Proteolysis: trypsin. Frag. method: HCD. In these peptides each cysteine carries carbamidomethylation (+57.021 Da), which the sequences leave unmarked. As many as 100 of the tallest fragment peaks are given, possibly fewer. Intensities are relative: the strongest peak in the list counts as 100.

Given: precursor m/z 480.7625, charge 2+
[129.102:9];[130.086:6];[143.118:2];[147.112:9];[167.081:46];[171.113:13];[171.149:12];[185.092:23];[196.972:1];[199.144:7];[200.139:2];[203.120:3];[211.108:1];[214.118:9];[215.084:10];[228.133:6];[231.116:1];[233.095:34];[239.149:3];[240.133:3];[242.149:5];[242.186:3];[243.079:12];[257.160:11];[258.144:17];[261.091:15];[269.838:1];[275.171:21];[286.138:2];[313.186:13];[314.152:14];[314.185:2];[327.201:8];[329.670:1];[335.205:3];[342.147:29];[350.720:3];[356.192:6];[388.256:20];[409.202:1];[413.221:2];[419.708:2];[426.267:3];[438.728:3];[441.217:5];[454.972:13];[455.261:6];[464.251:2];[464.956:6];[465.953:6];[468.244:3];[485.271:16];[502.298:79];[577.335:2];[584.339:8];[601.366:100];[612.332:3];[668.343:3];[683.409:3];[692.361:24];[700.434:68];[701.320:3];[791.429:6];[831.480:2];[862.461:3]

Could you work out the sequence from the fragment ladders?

A neutral mass of 959.510 Da follows from the precursor at m/z 480.7625 with charge 2+.

Reading from the C-terminal end, the y series starts at water plus a proton (19.018):
y1 147.112: +128.094 = K
y2 275.171: +128.059 = Q
y3 388.256: +113.085 = L/I
y4 502.298: +114.042 = N
y5 601.366: +99.068 = V
y6 700.434: +99.068 = V
y7 831.480: +131.046 = M
Last y -> MH+ (whole peptide): 129.04 = E

Sequence matched: EMVVNLQK (theoretical mass 959.511 Da). Caveat: nothing in these steps tells L from I.

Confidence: secure
Fragment ions: y1-H2O 129.102, y1-NH3 130.086, y1 147.112, int(VV-CO) 171.149, int(VV) 199.144, int(NL-CO) 200.139, int(MV-CO) 203.120, int(VN) 214.118, int(NL) 228.133, int(MV) 231.116, a2 233.095, int(LQ) 242.149, b2-H2O 243.079, y2-H2O 257.160, y2-NH3 258.144, b2 261.091, y2 275.171, int(VVN) 313.186, int(VNL) 327.201, b3-H2O 342.147, y6 2+ 350.720, int(NLQ) 356.192, y3 388.256, b4-H2O 441.217, int(VNLQ) 455.261, y4-NH3 485.271, y4 502.298, y5-NH3 584.339, y5 601.366, b6-H2O 668.343, y6-NH3 683.409, y6 700.434, y7 831.480